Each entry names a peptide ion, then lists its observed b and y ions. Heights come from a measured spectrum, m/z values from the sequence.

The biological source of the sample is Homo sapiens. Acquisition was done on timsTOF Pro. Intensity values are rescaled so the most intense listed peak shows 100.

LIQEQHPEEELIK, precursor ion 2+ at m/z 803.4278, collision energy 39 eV
260.197 96 y2
355.234 100 b3
484.277 30 b4
502.324 35 y4
612.335 42 b5
631.366 65 y5
749.394 54 b6
760.409 56 y6
857.461 73 y7
975.489 35 b8
994.520 47 y8
1104.532 34 b9
1122.579 32 y9
1251.622 40 y10
1346.659 48 b11
1379.680 5 y11

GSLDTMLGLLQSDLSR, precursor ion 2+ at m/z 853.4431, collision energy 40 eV
373.172 40 b4
474.219 15 b5
490.262 83 y4
577.294 64 y5
605.260 56 b6
705.353 100 y6
775.365 70 b8
818.437 35 y7
888.450 62 b9
931.521 34 y8
988.542 92 y9
1101.626 80 y10
1232.667 39 y11
1333.714 38 y12

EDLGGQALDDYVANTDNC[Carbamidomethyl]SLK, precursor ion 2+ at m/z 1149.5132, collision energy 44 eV
736.329 97 y6
784.384 45 b8
837.377 99 y7
951.420 61 y8
1014.437 59 b10
1022.457 43 y9
1177.501 54 b11
1284.589 91 y11
1461.649 57 b14
1514.643 100 y13
1677.724 68 b16

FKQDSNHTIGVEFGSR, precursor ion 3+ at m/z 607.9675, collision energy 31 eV
276.171 35 b2
376.190 38 y7(2+)
466.241 67 y4
479.723 62 b8(2+)
595.283 31 y5
678.831 59 b12(2+)
694.352 22 y6
720.331 34 b6
751.373 100 y7
752.365 65 b13(2+)
773.866 42 y14(2+)
837.913 60 y15(2+)
864.457 27 y8
965.505 11 y9

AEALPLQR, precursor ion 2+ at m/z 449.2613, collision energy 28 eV
272.124 23 b3
303.178 22 y2
416.262 35 y3
513.314 100 y4
626.398 88 y5
697.436 87 y6
826.478 36 y7

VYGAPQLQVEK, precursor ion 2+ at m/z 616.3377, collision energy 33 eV
263.139 61 b2
320.160 59 b3
391.198 52 b4
503.282 55 y4
616.366 4 y5
729.393 70 b7
744.425 26 y6
841.478 100 y7
857.452 41 b8
912.515 31 y8
969.536 85 y9

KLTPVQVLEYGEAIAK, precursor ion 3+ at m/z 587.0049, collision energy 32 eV
242.186 41 b2
331.234 33 y3
334.211 49 b6(2+)
343.234 34 b3
402.271 34 y4
440.287 30 b4
531.314 36 y5
539.355 56 b5
588.335 34 y6
667.414 100 b6
751.398 38 y7
766.482 70 b7
879.566 16 b8
880.441 63 y8
993.525 71 y9
1008.609 24 b9
1092.594 35 y10
1228.694 9 b11

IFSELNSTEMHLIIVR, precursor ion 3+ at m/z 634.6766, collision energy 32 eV
375.753 65 y6(2+)
500.355 73 y4
556.318 100 y9(2+)
613.440 31 y5
656.856 65 y11(2+)
713.398 51 y12(2+)
750.498 60 y6
821.435 37 y14(2+)
881.539 59 y7
894.969 49 y15(2+)
1010.582 64 y8
1111.629 15 y9
1198.661 56 y10

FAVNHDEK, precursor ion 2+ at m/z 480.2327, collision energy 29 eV
276.155 86 y2
528.241 100 y4
642.284 49 y5
684.310 76 b6
741.353 49 y6
812.390 50 y7

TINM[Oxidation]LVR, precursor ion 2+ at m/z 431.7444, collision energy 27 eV
274.187 81 y2
329.182 50 b3
387.271 71 y3
476.217 92 b4
589.301 79 b5
648.350 100 y5
761.434 40 y6

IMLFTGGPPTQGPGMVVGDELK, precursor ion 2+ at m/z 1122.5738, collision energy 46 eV
358.216 100 b3
561.288 37 y5
606.332 76 b5
660.356 40 y6
720.375 70 b7
759.425 31 y7
1044.539 46 y10
1101.561 40 y11
1143.587 22 b11
1581.794 23 y16

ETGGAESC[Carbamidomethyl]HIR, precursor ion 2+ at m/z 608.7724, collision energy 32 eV
425.262 62 y3
545.220 52 b6
585.293 73 y4
672.325 100 y5
801.367 97 y6
929.426 53 y8
986.447 85 y9